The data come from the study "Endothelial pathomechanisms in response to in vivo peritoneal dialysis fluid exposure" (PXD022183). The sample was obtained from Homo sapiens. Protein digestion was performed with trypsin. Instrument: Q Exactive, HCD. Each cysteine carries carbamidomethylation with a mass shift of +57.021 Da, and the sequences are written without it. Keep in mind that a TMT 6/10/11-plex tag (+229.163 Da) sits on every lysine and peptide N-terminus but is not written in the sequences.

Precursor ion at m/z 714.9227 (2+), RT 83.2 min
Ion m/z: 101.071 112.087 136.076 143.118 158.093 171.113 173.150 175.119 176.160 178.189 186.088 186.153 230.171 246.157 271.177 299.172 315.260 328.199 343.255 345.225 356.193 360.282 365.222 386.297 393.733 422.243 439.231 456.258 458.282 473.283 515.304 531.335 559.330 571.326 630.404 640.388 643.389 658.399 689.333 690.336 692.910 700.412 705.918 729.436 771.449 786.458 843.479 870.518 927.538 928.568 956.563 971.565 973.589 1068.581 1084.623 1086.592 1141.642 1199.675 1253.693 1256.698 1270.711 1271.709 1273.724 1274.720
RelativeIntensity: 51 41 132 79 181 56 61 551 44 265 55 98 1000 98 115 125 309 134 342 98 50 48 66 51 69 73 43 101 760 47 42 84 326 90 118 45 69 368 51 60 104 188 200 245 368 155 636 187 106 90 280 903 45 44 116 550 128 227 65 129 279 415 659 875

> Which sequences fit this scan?
LDTVAGGLQGLR
Certainty: 99%

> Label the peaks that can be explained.
immonium Q at 101.07, immonium R-17 at 112.09, internal VA-28 at 143.12, y1-17 at 158.09, internal VA at 171.11, y1 at 175.12, internal QG at 186.09, cleaved tag at 230.17, y2-17 at 271.18, internal GLQ at 299.17, a1 at 315.26, y3-17 at 328.20, b1 at 343.26, y3 at 345.23, internal GGLQ at 356.19, y4-17 at 456.26, b2 at 458.28, y4 at 473.28, a3 at 531.34, b3 at 559.33, a4 at 630.40, b4-18 at 640.39, y6 at 643.39, b4 at 658.40, y7 at 700.41, prec-18^2 at 705.92, b5 at 729.44, y8 at 771.45, b6 at 786.46, b7 at 843.48, y9 at 870.52, a8 at 928.57, b8 at 956.56, y10 at 971.57, y11-18 at 1068.58, b9 at 1084.62, y11 at 1086.59, b10 at 1141.64

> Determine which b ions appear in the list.
b1, b2, b3, b4, b5, b6, b7, b8, b9 and b10.

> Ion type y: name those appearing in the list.
y1, y3, y4, y6, y7, y8, y9, y10 and y11.